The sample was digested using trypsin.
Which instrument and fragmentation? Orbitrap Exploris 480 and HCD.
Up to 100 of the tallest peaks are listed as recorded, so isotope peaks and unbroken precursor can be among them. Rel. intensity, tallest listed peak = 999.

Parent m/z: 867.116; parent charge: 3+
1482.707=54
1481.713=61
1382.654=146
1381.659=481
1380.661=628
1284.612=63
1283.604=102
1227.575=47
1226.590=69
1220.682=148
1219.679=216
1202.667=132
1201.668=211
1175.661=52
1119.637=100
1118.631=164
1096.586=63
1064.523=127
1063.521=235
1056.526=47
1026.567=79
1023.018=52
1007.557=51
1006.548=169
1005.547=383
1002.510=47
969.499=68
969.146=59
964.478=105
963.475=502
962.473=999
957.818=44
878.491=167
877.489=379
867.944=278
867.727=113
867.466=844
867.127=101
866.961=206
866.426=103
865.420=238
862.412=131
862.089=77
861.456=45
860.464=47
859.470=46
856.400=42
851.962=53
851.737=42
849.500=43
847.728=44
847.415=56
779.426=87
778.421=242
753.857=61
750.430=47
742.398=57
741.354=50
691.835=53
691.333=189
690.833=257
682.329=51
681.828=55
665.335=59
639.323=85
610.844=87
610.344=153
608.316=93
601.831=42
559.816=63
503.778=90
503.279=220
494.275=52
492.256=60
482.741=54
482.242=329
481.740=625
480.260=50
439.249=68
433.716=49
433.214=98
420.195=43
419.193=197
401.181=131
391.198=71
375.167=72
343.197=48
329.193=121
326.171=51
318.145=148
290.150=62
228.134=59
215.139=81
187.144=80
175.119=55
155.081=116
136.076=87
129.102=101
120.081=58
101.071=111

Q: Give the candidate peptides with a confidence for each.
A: {"TLQHQGLVQITPGYTPPEFYPGR": 0.99}

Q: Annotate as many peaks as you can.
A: 101.071 (imm(Q)) | 120.081 (imm(F)) | 136.076 (imm(Y)) | 155.081 (internal PG) | 175.119 (y1) | 187.144 (a2) | 215.139 (b2) | 228.134 (internal VQ) | 318.145 (internal PGY) | 326.171 (b3-17) | 329.193 (y3) | 343.197 (b3) | 419.193 (internal TPGY) | 420.195 (internal TPGY+i) | 433.214 (y7^2) | 433.716 (y7^2+i) | 439.249 (b8^2) | 480.260 (b4) | 481.740 (y8^2) | 482.242 (y8^2+i) | 482.741 (y8^2+2i) | 492.256 (y4) | 494.275 (b9-18^2) | 503.279 (b9^2) | 503.778 (b9^2+i) | 559.816 (b10^2) | 601.831 (b11-17^2) | 608.316 (b5) | 610.344 (b11^2) | 610.844 (b11^2+i) | 639.323 (y5) | 665.335 (b6) | 681.828 (y12-18^2) | 682.329 (y12-18^2+i) | 690.833 (y12^2) | 691.333 (y12^2+i) | 691.835 (y12^2+2i) | 741.354 (y13^2) | 750.430 (a7) | 778.421 (b7) | 779.426 (b7+i) | 847.415 (y7-18) | 859.470 (b8-18) | 860.464 (b8-17) | 865.420 (y7) | 866.426 (y7+i) | 877.489 (b8) | 878.491 (b8+i) | 962.473 (y8) | 963.475 (y8+i) | 964.478 (y8+2i) | 1005.547 (b9) | 1006.548 (b9+i) | 1007.557 (b9+2i) | 1063.521 (y9) | 1064.523 (y9+i) | 1118.631 (b10) | 1119.637 (b10+i) | 1201.668 (b11-18) | 1202.667 (b11-18+i) | 1219.679 (b11) | 1220.682 (b11+i) | 1226.590 (y10) | 1283.604 (y11) | 1284.612 (y11+i) | 1380.661 (y12) | 1381.659 (y12+i) | 1382.654 (y12+2i) | 1481.713 (y13) | 1482.707 (y13+i)

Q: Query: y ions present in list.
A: y1, y3, y4, y5, y7, y8, y9, y10, y11, y12 and y13.

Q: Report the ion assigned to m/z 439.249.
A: m/z 439.249 is b8^2: the first 8 residues (TLQHQGLV), charge 2+.

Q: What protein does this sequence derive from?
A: Serine/threonine protein kinase (Amuc_1994, B2UP34), residues 192 to 214.

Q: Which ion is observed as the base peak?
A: m/z 962.473: y8, the last 8 residues (PPEFYPGR), charge 1+.